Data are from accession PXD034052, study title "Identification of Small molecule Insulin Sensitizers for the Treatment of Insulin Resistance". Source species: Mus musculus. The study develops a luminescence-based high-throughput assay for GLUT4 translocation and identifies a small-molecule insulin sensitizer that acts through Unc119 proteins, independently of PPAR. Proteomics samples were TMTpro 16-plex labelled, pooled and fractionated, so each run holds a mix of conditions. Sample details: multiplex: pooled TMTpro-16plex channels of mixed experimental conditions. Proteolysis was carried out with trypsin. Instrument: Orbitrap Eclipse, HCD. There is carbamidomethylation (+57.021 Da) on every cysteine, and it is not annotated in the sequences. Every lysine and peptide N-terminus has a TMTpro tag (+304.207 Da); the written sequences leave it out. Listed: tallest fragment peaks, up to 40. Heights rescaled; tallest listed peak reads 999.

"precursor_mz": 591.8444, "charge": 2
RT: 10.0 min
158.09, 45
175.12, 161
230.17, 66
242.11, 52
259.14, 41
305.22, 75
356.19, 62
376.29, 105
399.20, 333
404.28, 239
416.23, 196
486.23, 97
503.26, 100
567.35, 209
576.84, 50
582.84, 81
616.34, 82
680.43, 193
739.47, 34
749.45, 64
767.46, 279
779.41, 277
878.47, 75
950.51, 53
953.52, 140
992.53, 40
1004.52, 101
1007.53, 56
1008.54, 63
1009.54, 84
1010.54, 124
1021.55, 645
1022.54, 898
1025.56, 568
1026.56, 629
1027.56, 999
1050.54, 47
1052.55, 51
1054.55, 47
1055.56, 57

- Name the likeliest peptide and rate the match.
  VYLSPGSR (prob. 99%)

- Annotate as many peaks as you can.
  y1-NH3: 158.09
y1: 175.12
int. SPG: 242.11
whole tag: 305.22
a1: 376.29
y4-NH3: 399.20
b1: 404.28
y4: 416.23
y5-NH3: 486.23
y5: 503.26
b2: 567.35
precursor-H2O(2+): 582.84
y6: 616.34
b3: 680.43
a4: 739.47
b4-H2O: 749.45
b4: 767.46
y7: 779.41

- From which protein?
  Cyclin-dependent kinase inhibitor 1 (Cdkn1a, P39689), residues 75 to 82; it is shared, with other genes numbering 1.

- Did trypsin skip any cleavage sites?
  Count: 0.

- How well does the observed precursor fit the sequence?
  Computed m/z 591.8437, giving +1.1 ppm error.

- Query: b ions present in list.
  b1, b2, b3 and b4.